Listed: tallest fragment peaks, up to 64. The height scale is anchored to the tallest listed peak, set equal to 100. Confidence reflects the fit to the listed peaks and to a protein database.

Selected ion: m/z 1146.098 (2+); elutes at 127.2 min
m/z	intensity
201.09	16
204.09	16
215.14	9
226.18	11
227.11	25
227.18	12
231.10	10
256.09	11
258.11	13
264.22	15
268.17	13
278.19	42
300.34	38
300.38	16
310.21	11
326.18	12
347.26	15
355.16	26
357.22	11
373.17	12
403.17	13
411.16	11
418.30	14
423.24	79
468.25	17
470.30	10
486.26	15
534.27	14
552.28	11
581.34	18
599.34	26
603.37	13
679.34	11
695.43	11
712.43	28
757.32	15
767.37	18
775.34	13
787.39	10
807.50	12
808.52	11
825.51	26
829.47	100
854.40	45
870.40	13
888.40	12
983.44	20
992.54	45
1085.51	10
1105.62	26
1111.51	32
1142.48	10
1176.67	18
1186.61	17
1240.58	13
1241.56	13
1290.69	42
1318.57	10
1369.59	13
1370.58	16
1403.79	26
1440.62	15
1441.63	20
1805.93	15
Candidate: DGTVLC(cam)ELINALYPEGQAPVK(+4) [almost certain]
Modifications: carbamidomethylation on C6 and a SILAC label on K21
Elemental formula: C101H159[2H]4N25O33S
Calculated monoisotopic mass: 2290.1817 Da
Bonds covered: 12 of 20
Protein match: Transgelin-2 (TAGLN2, P37802)
Residues: 58-78
Species: Homo sapiens
What each peak is: 256.09 b3-H2O, 268.17 int(APV), 347.26 y3, 355.16 b4-H2O, 373.17 b4, 403.17 int(LC(cam)E), 418.30 y4, 468.25 b5-H2O, 486.26 b5, 603.37 y6, 757.32 b7-H2O, 775.34 b7, 829.47 y8, 870.40 b8-H2O, 888.40 b8, 992.54 y9, 1105.62 y10, 1176.67 y11, 1290.69 y12, 1403.79 y13, 1805.93 y16

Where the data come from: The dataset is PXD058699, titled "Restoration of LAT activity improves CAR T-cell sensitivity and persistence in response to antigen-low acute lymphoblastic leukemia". The sample comes from Homo sapiens. The study asks why CD22BBz CAR T-cells respond poorly to antigen-low leukemia, using SILAC phosphoproteomics. CD22BBz CAR Jurkat cells were co-incubated for 15 minutes with NALM6 cells expressing wild-type or low CD22. Heavy and light CAR-Jurkat cells were mixed per replicate, with label-flip in two of four replicates. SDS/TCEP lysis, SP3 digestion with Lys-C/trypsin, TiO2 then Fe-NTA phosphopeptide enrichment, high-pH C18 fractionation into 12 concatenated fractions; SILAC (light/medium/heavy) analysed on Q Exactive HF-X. Sample conditions: strain: Jurkat (CD22BBz CAR clone) co-incubated with NALM6; material: cells; time: 15 min co-incubation; extract: phosphopeptides (TiO2 and Fe-NTA enrichment); fraction: high pH fraction 11. Peptides were produced with trypsin as the protease. The measurements used Q Exactive HF-X as the mass spectrometer and HCD for fragmentation.